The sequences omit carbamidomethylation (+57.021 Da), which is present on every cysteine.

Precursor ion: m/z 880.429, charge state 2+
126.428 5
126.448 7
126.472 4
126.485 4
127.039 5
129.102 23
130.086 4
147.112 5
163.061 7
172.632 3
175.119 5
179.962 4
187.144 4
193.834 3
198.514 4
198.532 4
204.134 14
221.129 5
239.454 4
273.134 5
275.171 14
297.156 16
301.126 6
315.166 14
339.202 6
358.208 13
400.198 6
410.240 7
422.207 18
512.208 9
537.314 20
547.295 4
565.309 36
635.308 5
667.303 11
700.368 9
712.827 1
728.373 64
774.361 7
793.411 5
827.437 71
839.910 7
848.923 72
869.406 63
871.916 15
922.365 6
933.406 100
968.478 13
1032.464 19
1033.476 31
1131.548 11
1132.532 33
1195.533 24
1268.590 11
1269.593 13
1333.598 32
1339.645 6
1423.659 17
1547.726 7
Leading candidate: AAATLHYVPNNADM(ox)AGK
Confidence: 99%
Next best: -
Formula: C75H118N22O25S; Calculated monoisotopic mass: 1758.8359 Da; Share of listed intensity explained: 61%; From protein: Xaa-Pro aminopeptidase (SMACR_04549, A0A8S8ZHE1); Protein positions: 270-286; Measured neutral mass: 1758.843 Da
Peak identities:
126.428 5 ?
126.448 7 ?
126.472 4 ?
126.485 4 ?
127.039 5 ?
129.102 23 y1-H2O
130.086 4 y1-NH3
147.112 5 y1
163.061 7 ?
172.632 3 ?
175.119 5 ?
179.962 4 ?
187.144 4 ?
193.834 3 ?
198.514 4 ?
198.532 4 ?
204.134 14 y2
221.129 5 ?
239.454 4 ?
273.134 5 int HY-CO
275.171 14 y3
297.156 16 b4-H2O
301.126 6 int HY
315.166 14 b4
339.202 6 ?
358.208 13 y4-CH4SO
400.198 6 int HYV
410.240 7 b5-H2O
422.207 18 y4
512.208 9 int PNNAD
537.314 20 a6
547.295 4 b6-H2O
565.309 36 b6
635.308 5 ?
667.303 11 ?
700.368 9 ?
712.827 1 ?
728.373 64 b7
774.361 7 ?
793.411 5 ?
827.437 71 b8
839.910 7 ?
848.923 72 ?
869.406 63 y9-CH4SO
871.916 15 precursor-NH3++
922.365 6 ?
933.406 100 y9
968.478 13 y10-CH4SO
1032.464 19 ?
1033.476 31 ?
1131.548 11 y11-CH4SO
1132.532 33 ?
1195.533 24 y11
1268.590 11 ?
1269.593 13 ?
1333.598 32 ?
1339.645 6 ?
1423.659 17 ?
1547.726 7 ?

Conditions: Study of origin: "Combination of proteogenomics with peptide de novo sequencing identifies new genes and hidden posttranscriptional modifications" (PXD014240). Source species: Sordaria macrospora. Sample conditions: strain: R19027 (wild type); genotype: wild type; genome: PRJNA391581; material: mycelium; time: 7 days; medium: BMM liquid medium; method: trypsin digestion, pH 8. The proteins had been digested by trypsin.